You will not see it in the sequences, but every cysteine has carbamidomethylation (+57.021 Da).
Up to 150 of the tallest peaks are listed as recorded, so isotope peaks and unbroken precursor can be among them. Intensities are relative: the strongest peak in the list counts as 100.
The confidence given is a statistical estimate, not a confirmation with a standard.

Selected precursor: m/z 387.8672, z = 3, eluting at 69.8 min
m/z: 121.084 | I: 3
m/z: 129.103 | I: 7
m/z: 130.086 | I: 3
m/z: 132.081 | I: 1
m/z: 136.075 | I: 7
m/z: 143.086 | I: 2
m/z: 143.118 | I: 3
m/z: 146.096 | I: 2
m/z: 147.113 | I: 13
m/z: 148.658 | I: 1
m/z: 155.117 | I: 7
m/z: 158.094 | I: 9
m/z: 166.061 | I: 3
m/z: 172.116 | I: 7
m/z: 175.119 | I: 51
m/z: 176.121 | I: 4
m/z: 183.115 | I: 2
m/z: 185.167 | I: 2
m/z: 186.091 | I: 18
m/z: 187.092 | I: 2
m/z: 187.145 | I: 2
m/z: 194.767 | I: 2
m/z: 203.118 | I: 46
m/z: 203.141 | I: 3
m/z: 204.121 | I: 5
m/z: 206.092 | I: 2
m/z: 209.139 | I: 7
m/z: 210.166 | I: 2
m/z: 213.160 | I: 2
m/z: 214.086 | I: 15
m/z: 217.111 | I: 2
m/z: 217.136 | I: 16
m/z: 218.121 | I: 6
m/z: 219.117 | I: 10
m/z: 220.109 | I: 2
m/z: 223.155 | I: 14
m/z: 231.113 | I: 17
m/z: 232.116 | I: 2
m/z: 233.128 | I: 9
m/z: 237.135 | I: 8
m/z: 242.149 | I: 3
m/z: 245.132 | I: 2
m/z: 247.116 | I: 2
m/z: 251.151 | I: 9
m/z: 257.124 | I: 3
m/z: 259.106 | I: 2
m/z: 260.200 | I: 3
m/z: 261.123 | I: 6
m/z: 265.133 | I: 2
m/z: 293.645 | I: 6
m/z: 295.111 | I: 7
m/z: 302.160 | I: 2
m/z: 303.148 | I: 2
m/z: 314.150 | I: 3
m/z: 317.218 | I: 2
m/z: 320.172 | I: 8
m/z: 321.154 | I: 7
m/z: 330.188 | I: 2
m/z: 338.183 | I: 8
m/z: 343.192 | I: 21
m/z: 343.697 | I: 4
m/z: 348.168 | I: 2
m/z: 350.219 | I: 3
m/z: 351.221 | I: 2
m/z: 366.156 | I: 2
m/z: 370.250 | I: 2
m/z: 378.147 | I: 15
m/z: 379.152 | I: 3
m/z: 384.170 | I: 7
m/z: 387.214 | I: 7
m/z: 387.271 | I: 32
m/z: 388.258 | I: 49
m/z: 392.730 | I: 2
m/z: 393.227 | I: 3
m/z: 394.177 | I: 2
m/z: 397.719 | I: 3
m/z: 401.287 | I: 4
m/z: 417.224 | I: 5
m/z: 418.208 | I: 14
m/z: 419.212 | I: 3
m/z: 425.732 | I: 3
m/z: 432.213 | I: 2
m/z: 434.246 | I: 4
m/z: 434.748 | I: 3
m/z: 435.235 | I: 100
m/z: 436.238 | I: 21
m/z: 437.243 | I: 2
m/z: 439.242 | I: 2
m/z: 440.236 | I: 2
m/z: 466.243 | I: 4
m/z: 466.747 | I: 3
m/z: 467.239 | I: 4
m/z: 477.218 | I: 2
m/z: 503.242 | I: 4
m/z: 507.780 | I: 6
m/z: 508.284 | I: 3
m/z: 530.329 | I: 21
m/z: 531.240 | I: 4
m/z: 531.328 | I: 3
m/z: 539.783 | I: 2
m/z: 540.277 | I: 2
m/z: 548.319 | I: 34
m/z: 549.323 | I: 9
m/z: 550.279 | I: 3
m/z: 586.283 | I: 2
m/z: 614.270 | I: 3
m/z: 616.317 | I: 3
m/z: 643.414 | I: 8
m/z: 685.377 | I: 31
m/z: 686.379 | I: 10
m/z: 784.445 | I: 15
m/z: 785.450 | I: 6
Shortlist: {"T(-18.01)FM(+15.99)VHIPYR": 0.90}
Calculated mass: 1160.5801 Da
Intensity explained: 64%
Backbone bonds with an ion: 8 of 8
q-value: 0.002
Taxon: Cupriavidus metallidurans
Measured neutral mass: 1160.580 Da
Peaks accounted for: 136.075 immonium Y, 158.094 y(1)-NH3, 175.119 y(1), 176.121 y(1)+i, 203.118 a(2), 204.121 a(2)+i, 209.139 int VH-CO, 218.121 y(3)²⁺, 223.155 int HI-CO, 231.113 b(2), 232.116 b(2)+i, 233.128 int PY-CO, 237.135 int VH, 251.151 int HI, 261.123 int PY, 295.111 int FM(+15.99), 314.150 b(3)-CH4SO, 320.172 y(2)-H2O, 321.154 y(2)-NH3, 338.183 y(2), 343.192 y(5)²⁺, 343.697 y(5)²⁺+i, 350.219 int VHI, 378.147 b(3), 379.152 b(3)+i, 384.170 int M(+15.99)VH, 392.730 y(6)²⁺, 394.177 int FM(+15.99)V, 417.224 y(3)-H2O, 418.208 y(3)-NH3, 419.212 y(3)-NH3+i, 434.246 y(7)-CH4SO²⁺, 434.748 y(7)-CH4SO²⁺+i, 435.235 y(3), 436.238 y(3)+i, 437.243 y(3)+2i, 466.243 y(7)²⁺, 466.747 y(7)²⁺+i, 477.218 b(4), 507.780 y(8)-CH4SO²⁺, 508.284 y(8)-CH4SO²⁺+i, 531.240 int FM(+15.99)VH, 539.783 y(8)²⁺, 548.319 y(4), 549.323 y(4)+i, 550.279 b(5)-CH4SO, 586.283 a(5), 614.270 b(5), 685.377 y(5), 686.379 y(5)+i, 784.445 y(6), 785.450 y(6)+i

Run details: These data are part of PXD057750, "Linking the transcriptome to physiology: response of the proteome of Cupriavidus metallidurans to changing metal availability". Organism: Cupriavidus metallidurans CH34. Experimental condition: medium: Tris-buffered mineral salt medium with sodium gluconate. Proteins were proteolysed with trypsin. Instrument: Orbitrap Exploris 480; fragmentation: HCD.